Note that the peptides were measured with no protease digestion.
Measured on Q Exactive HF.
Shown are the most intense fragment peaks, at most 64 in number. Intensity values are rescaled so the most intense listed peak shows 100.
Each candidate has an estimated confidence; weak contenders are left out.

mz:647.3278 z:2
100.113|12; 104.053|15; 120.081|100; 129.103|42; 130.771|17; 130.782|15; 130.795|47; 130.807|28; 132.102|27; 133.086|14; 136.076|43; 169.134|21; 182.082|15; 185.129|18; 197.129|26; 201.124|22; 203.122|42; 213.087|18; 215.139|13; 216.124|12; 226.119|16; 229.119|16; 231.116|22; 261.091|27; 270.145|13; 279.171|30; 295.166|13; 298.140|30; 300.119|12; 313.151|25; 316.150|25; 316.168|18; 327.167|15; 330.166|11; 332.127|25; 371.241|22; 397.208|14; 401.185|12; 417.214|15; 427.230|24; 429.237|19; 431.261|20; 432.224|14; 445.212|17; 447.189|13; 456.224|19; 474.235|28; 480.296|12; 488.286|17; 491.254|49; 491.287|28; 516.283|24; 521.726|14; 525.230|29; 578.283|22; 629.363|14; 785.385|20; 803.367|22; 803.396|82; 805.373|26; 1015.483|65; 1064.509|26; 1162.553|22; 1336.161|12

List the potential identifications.
SKFQPQSPDFL (0.99)

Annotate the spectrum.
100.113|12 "unassigned"; 104.053|15 "unassigned"; 120.081|100 "immonium F"; 129.103|42 "unassigned"; 130.771|17 "unassigned"; 130.782|15 "unassigned"; 130.795|47 "unassigned"; 130.807|28 "unassigned"; 132.102|27 "y1"; 133.086|14 "unassigned"; 136.076|43 "unassigned"; 169.134|21 "unassigned"; 182.082|15 "unassigned"; 185.129|18 "unassigned"; 197.129|26 "unassigned"; 201.124|22 "unassigned"; 203.122|42 "unassigned"; 213.087|18 "unassigned"; 215.139|13 "unassigned"; 216.124|12 "unassigned"; 226.119|16 "unassigned"; 229.119|16 "unassigned"; 231.116|22 "unassigned"; 261.091|27 "unassigned"; 270.145|13 "unassigned"; 279.171|30 "y2"; 295.166|13 "unassigned"; 298.140|30 "unassigned"; 300.119|12 "SPD internal"; 313.151|25 "PQS internal"; 316.150|25 "unassigned"; 316.168|18 "unassigned"; 327.167|15 "unassigned"; 330.166|11 "unassigned"; 332.127|25 "unassigned"; 371.241|22 "unassigned"; 397.208|14 "unassigned"; 401.185|12 "unassigned"; 417.214|15 "unassigned"; 427.230|24 "unassigned"; 429.237|19 "unassigned"; 431.261|20 "unassigned"; 432.224|14 "unassigned"; 445.212|17 "unassigned"; 447.189|13 "SPDF internal"; 456.224|19 "unassigned"; 474.235|28 "b4-17"; 480.296|12 "unassigned"; 488.286|17 "unassigned"; 491.254|49 "unassigned"; 491.287|28 "unassigned"; 516.283|24 "unassigned"; 521.726|14 "unassigned"; 525.230|29 "PQSPD internal"; 578.283|22 "y5"; 629.363|14 "unassigned"; 785.385|20 "b7-18"; 803.367|22 "unassigned"; 803.396|82 "b7"; 805.373|26 "unassigned"; 1015.483|65 "b9"; 1064.509|26 "unassigned"; 1162.553|22 "b10"; 1336.161|12 "unassigned"

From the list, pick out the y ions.
y1, y2 and y5.

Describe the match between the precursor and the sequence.
Calculated m/z: 647.3273; error: +0.7 ppm.